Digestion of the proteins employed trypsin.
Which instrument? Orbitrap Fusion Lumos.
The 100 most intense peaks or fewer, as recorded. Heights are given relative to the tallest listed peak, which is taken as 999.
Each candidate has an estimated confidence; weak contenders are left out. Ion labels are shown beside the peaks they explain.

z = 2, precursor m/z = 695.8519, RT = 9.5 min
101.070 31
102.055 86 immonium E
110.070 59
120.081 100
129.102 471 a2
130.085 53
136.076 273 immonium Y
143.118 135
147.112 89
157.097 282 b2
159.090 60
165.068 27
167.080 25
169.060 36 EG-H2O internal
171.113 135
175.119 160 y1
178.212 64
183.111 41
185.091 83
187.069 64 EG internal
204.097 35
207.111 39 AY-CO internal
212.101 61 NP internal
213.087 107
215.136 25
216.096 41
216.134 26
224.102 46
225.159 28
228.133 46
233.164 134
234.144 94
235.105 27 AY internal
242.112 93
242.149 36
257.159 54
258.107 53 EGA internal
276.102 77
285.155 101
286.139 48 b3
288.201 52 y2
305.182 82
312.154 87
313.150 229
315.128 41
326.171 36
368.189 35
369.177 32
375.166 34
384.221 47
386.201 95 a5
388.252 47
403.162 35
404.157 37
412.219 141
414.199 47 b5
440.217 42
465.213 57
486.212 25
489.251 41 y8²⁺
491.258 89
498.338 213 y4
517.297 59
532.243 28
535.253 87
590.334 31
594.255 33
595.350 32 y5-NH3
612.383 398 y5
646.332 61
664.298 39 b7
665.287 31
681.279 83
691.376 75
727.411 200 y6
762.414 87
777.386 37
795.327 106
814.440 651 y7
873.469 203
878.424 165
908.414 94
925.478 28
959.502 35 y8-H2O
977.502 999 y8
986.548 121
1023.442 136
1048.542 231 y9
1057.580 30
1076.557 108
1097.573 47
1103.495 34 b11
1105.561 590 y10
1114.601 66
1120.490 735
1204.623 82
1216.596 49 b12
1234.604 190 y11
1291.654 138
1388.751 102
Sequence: GVEGAYSDNPIIR
Match confidence: very high, 99%
PTMs: none
Error: +0.3 ppm
Intensity explained: 49%
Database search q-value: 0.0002
Measured neutral mass: 1389.689 Da